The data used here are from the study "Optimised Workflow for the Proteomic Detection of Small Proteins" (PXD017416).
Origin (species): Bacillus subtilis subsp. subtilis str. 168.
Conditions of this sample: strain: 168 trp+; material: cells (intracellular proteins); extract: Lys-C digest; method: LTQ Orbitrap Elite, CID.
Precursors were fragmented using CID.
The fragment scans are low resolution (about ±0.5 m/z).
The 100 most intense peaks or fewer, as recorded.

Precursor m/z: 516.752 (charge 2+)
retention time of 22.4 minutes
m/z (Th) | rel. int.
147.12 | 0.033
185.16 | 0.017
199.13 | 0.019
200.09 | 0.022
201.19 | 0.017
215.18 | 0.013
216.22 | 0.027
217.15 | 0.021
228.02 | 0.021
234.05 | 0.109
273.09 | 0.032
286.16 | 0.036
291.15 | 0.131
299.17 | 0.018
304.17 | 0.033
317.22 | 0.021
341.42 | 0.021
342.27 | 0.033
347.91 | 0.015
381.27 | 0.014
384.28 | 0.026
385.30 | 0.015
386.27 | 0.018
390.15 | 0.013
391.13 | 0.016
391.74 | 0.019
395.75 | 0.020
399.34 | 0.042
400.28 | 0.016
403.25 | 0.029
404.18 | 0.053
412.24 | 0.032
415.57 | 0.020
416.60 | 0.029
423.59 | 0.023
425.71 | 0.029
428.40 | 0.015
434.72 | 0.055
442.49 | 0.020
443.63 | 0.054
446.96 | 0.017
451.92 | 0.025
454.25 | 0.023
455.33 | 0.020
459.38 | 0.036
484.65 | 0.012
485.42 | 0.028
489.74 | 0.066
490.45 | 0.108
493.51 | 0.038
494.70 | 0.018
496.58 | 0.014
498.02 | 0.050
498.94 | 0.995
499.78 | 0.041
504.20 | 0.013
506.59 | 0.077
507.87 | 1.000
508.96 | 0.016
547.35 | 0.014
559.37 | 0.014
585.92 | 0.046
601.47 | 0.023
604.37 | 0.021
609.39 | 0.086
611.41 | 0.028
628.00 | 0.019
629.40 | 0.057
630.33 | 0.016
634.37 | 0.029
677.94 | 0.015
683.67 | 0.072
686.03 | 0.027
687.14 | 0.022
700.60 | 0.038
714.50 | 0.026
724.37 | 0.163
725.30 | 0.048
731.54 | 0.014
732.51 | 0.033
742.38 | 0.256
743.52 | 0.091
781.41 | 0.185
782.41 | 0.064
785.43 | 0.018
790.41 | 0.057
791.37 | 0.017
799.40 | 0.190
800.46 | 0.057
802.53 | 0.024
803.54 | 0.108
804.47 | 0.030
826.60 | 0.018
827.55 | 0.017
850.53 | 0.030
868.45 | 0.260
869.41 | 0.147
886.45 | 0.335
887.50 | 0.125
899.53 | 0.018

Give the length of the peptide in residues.
9 amino acid residues.

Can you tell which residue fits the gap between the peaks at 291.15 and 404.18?
Observed 113.03, residue mass 113.08, matched to leucine or isoleucine (L/I).

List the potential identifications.
1. ELRDDLGSQ - 0.99

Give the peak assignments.
147.12 [y1], 234.05 [y2], 291.15 [y3], 404.18 [y4], 634.37 [y6], 790.41 [y7], 399.34 [b3], 629.40 [b5], 742.38 [b6], 799.40 [b7], 886.45 [b8], 273.09 [y3-18], 724.37 [b6-18], 781.41 [b7-18], 868.45 [b8-18], 507.87 [parent-18^2], 400.28 [b3 iso1], 630.33 [b5 iso1], 743.52 [b6 iso1], 791.37 [y7 iso1], 800.46 [b7 iso1], 887.50 [b8 iso1]